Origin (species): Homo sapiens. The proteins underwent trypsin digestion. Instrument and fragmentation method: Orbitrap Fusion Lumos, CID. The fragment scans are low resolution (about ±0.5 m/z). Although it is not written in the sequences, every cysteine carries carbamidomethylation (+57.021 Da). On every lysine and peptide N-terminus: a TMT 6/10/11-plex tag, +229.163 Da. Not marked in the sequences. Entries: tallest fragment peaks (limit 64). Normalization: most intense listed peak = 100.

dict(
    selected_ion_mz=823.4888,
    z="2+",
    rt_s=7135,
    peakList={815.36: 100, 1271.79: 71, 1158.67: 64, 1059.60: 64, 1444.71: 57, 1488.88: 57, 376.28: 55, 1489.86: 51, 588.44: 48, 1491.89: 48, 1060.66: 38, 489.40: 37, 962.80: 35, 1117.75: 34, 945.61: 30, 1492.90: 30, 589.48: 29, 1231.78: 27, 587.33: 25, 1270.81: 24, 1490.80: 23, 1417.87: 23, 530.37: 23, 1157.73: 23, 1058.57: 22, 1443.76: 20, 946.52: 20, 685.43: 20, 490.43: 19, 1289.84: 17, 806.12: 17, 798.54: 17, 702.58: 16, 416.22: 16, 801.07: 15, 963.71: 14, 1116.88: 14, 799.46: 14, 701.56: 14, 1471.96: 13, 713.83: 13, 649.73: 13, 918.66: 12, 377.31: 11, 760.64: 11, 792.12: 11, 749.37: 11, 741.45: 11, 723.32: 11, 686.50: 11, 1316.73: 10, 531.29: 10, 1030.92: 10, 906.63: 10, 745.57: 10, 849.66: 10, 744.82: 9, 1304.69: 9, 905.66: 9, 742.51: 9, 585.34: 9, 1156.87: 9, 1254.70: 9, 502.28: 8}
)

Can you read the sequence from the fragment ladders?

For precursor m/z 823.4888 and charge 2+: neutral mass 1644.963 Da.

In the y series, reading runs from the C-terminus and begins at water plus a proton (19.018):
y1 376.28: +357.26 = K(+229.16)
y2 489.40: +113.12 = L/I
y3 588.44: +99.04 = V
y4 701.56: +113.12 = L/I
y6 905.66: +204.10 = tentatively F + G, or G + M(+15.99), order unknown
y7 962.80: +57.14 = G
y8 1059.60: +96.80 = P
y9 1116.88: +57.28 = G
Subtracting the last y ion from MH+: 529.09 = tentatively H + Y, or N + W, after taking off the terminal +229.16, order unknown

Starting from a proton (1.007), the b series reads from the N-terminus:
b 416.22: +415.21 = tentatively W, or A + D, or E + G, or S + V, after taking off the terminal +229.16, order unknown
b 530.37: +114.15 = N
b 587.33: +56.96 = G
b 741.45: +154.12 = tentatively G + P, order unknown
b 798.54: +57.09 = G
b 945.61: +147.07 = F
b 1058.57: +112.96 = L/I
b 1157.73: +99.16 = V
b 1270.81: +113.08 = L/I
Going from the last b ion to the whole peptide (MH+ minus water): 357.15 = K(+229.16)

From these steps alone: [415.21]NGPGGFLVLK. Leu and Ile weigh the same, so both are written L.

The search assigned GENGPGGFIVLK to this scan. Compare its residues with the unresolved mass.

415.21 = [+229.1629]-GE (calculated 415.227)
The peptide's calculated mass is 1644.960 Da.

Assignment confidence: high, 99%
Explained peaks:
* 376.28 = y1
* 377.31 = y1 iso1
* 416.22 = b2
* 489.40 = y2
* 502.28 = a3
* 530.37 = b3
* 531.29 = b3 iso1
* 587.33 = b4
* 588.44 = y3
* 701.56 = y4
* 723.32 = b6-H2O
* 741.45 = b6
* 798.54 = b7
* 815.36 = precursor-NH3++
* 905.66 = y6
* 945.61 = b8
* 946.52 = b8 iso1
* 962.80 = y7
* 963.71 = y7 iso1
* 1058.57 = b9
* 1059.60 = y8
* 1060.66 = y8 iso1
* 1116.88 = y9
* 1157.73 = b10
* 1270.81 = b11